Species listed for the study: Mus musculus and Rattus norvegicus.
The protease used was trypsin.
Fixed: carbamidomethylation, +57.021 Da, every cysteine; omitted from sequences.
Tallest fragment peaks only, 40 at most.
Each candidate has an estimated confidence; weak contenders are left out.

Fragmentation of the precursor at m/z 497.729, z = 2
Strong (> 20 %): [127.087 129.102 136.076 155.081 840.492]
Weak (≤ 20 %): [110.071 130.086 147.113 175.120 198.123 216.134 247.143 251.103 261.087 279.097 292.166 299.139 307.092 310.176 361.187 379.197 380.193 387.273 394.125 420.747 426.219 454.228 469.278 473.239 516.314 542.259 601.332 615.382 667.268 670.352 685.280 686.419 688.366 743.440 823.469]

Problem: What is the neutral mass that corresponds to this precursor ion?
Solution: 993.443 Da [(m/z − 1.00728) × 2].

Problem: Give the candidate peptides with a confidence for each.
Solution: [+27.9949]-DYSKYYK
Estimated confidence: strong, 85%
Runners-up: -

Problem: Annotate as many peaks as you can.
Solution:
147.113	y1
310.176	y2
473.239	y3
601.332	y4
688.366	y5
426.219	y6^2+
307.092	b2
394.125	b3
685.280	b5
129.102	y1-H2O
130.086	y1-NH3
292.166	y2-H2O
670.352	y5-H2O
667.268	b5-H2O
279.097	a2
361.187	int(YSK-H2O)
379.197	int(YSK)
542.259	int(YSKY)
136.076	immonium Y

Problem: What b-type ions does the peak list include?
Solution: b2, b3 and b5.

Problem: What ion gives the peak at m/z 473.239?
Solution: For m/z 473.239, the assignment is y3: the last 3 residues (YYK), charge 1+.